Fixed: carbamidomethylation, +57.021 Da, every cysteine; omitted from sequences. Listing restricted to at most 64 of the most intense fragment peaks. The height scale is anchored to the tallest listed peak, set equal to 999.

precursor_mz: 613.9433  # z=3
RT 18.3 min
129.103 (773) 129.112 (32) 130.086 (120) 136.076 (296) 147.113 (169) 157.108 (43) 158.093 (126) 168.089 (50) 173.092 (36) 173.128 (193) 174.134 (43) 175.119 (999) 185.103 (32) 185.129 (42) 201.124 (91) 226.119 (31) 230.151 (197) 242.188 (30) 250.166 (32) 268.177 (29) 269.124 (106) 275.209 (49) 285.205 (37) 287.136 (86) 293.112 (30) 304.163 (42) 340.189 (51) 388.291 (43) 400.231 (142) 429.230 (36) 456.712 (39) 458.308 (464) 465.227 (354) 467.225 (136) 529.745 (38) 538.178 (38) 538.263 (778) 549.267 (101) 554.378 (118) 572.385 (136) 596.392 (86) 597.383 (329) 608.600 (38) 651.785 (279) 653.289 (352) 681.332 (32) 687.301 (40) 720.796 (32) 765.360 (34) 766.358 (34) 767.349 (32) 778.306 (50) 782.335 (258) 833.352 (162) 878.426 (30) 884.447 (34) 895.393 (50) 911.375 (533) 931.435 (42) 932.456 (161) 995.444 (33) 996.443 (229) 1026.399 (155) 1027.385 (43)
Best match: KRDREEDEEDAYER
Certainty: 99%
Modifications: none; Molecular formula: C73H114N24O32; Theoretical neutral mass: 1838.8031 Da; Error: +2.7 ppm; Intensity explained: 55%; From protein: RNA-binding protein 25 (RBM25, P49756); Protein's organism: Homo sapiens; Measured neutral mass: 1838.808 Da; Order not shown by the fragments: K1-R2, R4-E6
Fragment ions: 129.112 is immonium R, 136.076 is immonium Y, 157.108 is y1-H2O, 158.093 is y1-NH3, 175.119 is y1, 268.177 is b2-NH3, 285.205 is b2, 287.136 is y2-NH3, 293.112 is internal YE, 304.163 is y2, 400.231 is b3, 456.712 is b7-NH3^2, 465.227 is b7^2, 467.225 is y3, 529.745 is b8^2, 538.263 is y4, 651.785 is b10^2, 653.289 is y5, 687.301 is b11^2, 720.796 is y11^2, 778.306 is y12^2, 782.335 is y6, 833.352 is b13^2, 911.375 is y7, 1026.399 is y8

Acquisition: The biological material was derived from Homo sapiens. Conditions of this sample: material: cell line; strain: OVCAR5. Proteins were cut into peptides with trypsin. The data were collected using HCD fragmentation.